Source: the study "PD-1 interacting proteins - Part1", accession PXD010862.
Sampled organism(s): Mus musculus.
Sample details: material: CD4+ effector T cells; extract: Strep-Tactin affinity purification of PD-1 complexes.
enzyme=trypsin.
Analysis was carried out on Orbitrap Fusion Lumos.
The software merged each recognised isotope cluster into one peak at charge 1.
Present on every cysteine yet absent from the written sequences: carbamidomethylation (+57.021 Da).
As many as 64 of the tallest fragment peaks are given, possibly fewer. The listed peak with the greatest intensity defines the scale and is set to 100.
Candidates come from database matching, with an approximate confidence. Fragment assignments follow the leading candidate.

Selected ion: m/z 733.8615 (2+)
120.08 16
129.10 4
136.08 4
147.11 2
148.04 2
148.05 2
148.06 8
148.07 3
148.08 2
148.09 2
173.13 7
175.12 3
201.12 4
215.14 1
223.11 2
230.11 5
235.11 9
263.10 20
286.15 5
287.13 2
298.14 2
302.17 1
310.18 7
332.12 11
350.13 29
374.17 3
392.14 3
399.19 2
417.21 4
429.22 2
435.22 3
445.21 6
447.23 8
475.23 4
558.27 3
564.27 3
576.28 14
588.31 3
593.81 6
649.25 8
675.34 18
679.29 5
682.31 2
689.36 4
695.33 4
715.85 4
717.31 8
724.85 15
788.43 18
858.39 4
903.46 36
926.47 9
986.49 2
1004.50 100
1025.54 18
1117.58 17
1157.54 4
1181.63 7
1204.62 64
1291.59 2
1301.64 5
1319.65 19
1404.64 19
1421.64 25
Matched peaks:
y1	147.11
y2	310.18
y3	447.23
y4	576.28
y5	675.34
y6	788.43
y7	903.46
y8	1004.50
y9	1117.58
y10	1204.62
y11	1319.65
b2	263.10
b3	350.13
b5	564.27
b6	679.29
b10	1157.54
y1-H2O	129.10
y3-H2O	429.22
y4-H2O	558.27
y8-H2O	986.49
y10-H2O 2+	593.81
y11-H2O	1301.64
b3-H2O	332.12
b4-H2O	445.21
a2	235.11
parent-H2O 2+	724.85
internal SL-CO	173.13
internal SL	201.12
internal LT	215.14
internal SLT	302.17
imm F	120.08
imm Y	136.08
ID: FDSLTDLVEHYK (prob. 99%)
Formula: C67H99N15O22; Calculated mass: 1465.7089 Da; Error: -0.3 ppm; Matched intensity: 73%; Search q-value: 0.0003; Protein: Tyrosine-protein phosphatase non-receptor type 11 (Ptpn11, P35235); Position in protein: 187-198; Species: Mus musculus; Order not shown by the fragments: none